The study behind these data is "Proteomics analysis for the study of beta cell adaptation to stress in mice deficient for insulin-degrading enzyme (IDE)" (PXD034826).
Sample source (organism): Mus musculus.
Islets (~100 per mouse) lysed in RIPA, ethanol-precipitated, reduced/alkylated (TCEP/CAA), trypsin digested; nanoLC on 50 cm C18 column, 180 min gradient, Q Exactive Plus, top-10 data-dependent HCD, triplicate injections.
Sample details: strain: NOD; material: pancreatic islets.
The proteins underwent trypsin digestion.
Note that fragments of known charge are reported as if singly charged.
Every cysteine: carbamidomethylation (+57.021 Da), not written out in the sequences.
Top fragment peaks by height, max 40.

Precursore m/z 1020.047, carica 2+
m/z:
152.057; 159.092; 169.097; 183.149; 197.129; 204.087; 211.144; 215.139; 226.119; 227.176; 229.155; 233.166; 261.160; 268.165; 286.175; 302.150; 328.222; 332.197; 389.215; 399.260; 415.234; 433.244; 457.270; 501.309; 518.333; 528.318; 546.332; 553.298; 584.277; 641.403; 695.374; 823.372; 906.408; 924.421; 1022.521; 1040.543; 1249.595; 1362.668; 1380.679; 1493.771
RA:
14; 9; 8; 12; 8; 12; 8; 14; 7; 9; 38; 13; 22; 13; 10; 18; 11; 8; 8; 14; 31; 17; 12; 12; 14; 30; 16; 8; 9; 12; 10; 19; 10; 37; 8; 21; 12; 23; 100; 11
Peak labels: y4 at 457.270; y6 +HT at 695.374; y9 +PTF at 1040.543; y12 +PQD at 1380.679; y13 +L at 1493.771; b2 +LF at 261.160; b3 +A at 332.197; b4 +T at 433.244; b5 +L at 546.332; y9-H2O at 1022.521; y12-H2O at 1362.668; b4-H2O at 415.234; b5-H2O at 528.318; b6-H2O at 641.403; a2 at 233.166; a5 at 518.333; int LP-CO at 183.149; int TL-H2O at 197.129; int LP at 211.144; int TL at 215.139; int PQ at 226.119; int LL at 227.176; int ATL-H2O at 268.165; int ATL at 286.175; int TLL at 328.222; int ATLL at 399.260
Best match: LFATLLPQDPTFHTPLDL
Estimated confidence: 90%
Alternative assignments: nothing close
PTMs: none | Explained intensity: 68% | Bond coverage: 8 of 17 | Protein match: Galectin-3-binding protein (Lgals3bp, Q07797) | Residues: 246-263 | Precursor neutral mass: 2038.079 Da | Termini: one end was not made by the enzyme